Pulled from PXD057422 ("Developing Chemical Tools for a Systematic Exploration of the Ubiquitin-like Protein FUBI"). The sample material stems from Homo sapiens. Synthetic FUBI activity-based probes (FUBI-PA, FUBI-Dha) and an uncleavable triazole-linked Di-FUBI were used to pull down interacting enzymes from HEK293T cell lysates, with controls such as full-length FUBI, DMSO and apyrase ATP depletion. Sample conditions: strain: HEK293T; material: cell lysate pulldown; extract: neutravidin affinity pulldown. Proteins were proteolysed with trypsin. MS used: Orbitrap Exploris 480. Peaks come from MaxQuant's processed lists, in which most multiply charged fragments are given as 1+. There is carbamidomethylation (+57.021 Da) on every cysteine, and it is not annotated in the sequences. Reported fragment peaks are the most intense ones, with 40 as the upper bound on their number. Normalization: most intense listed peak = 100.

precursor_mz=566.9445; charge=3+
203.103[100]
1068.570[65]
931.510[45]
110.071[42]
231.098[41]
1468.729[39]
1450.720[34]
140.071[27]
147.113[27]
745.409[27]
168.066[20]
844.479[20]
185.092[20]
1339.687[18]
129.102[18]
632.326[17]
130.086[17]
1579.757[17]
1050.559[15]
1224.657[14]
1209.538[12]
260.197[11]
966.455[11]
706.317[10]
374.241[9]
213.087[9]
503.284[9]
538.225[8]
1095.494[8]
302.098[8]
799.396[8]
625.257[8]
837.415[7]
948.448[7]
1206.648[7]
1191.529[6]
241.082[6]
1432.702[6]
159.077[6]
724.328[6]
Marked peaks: y1 = 147.11, y2 = 260.20, y3 = 374.24, y4 = 503.28, y5 = 632.33, y6 = 745.41, y7 = 844.48, y8 = 931.51, y9 = 1068.57, y11 = 1224.66, y12 = 1339.69, y13 = 1468.73, y14^2 = 799.40, b2 = 231.10, y1-H2O = 129.10, y1-NH3 = 130.09, y9-H2O = 1050.56, y11-H2O = 1206.65, y13-H2O = 1450.72, y14-H2O = 1579.76, b2-H2O = 213.09, a2 = 203.10, int. EDG = 302.10, immonium H = 110.07
Peptide call: TEEDGVHSVIEENIK, 0.99
Modified residues: none | Calculated monoisotopic mass: 1697.8108 Da | Precursor error: +0.5 ppm | Matched intensity: 79% | Backbone bonds with an ion: 13 of 14 | Source protein: Acetyl-CoA carboxylase 1 (ACACA, Q13085) | Residues: 2279-2293 | Cleavage: one end was not made by the enzyme